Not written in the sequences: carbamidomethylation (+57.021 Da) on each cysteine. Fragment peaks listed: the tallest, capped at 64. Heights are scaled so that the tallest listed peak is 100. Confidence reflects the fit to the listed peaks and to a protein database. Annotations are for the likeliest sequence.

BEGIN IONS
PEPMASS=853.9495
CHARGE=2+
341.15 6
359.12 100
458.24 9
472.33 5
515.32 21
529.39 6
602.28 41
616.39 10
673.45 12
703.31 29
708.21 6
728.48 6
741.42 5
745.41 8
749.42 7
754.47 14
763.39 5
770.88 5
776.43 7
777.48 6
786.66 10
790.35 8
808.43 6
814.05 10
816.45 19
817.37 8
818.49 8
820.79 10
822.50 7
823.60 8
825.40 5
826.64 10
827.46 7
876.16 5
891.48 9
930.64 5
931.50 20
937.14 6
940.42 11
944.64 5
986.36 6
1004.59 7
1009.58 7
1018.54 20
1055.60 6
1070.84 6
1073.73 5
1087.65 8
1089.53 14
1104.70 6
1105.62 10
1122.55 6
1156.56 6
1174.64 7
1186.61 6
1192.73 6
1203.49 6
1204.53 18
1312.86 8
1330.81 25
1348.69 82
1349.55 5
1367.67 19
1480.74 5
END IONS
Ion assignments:
- y3, 359.12
- y4, 458.24
- y5, 515.32
- y6, 602.28
- y12, 1204.53
- y13, 1367.67
- y14, 1480.74
- b10, 1105.62
- b11, 1192.73
- b13, 1348.69
- y3-18, 341.15
- y12-18, 1186.61
- b10-18, 1087.65
- b11-18, 1174.64
- b13-18, 1330.81
Peptide candidates:
1) LLIYSASN[+0.9840]LESGVPSR, leaning

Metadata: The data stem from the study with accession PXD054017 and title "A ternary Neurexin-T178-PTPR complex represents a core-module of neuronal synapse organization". Species in the dataset: Mus musculus and Rattus norvegicus. Recorded for this sample: material: brain membrane fraction; treatment: affinity purification with anti-NRX1-3; method: Orbitrap Elite, CID top10. Protein cleavage by trypsin. MS2 resolution: low (0.5 m/z tolerance).